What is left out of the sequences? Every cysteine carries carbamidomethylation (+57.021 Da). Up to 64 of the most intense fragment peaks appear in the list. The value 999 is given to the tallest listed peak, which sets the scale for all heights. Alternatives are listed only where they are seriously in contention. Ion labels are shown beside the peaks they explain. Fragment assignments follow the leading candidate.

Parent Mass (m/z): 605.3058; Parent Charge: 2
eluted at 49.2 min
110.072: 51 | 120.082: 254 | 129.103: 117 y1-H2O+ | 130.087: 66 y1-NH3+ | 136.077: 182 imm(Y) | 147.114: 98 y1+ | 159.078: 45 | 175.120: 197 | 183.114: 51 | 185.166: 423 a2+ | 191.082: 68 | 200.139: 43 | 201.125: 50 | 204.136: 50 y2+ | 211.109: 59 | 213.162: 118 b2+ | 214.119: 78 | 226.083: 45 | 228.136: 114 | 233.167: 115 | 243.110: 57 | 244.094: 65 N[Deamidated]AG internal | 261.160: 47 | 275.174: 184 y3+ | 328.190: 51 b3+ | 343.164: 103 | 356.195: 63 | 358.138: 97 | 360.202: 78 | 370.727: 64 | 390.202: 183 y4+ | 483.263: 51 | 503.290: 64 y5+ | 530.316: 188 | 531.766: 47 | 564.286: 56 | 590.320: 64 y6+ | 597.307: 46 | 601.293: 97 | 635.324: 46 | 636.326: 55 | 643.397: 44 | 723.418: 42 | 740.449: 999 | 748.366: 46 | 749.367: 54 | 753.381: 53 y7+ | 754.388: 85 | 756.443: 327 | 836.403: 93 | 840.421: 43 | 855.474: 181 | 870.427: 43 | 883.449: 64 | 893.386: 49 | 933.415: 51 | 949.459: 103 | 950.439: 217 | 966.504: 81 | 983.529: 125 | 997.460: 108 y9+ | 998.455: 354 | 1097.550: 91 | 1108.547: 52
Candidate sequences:
1. LVDEYSLN[Deamidated]AGK (confidence 99%)
Calculated monoisotopic mass: 1208.5925 Da; Error: +3.8 ppm; Explained intensity: 25%; Bond coverage: 9 of 10; Species: Homo sapiens; Measured neutral mass: 1208.597 Da; Residues the ladder does not order: L1-V2

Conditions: Species sampled: Homo sapiens. The protease used was trypsin. Acquisition details: instrument Orbitrap Fusion Lumos, fragmentation HCD.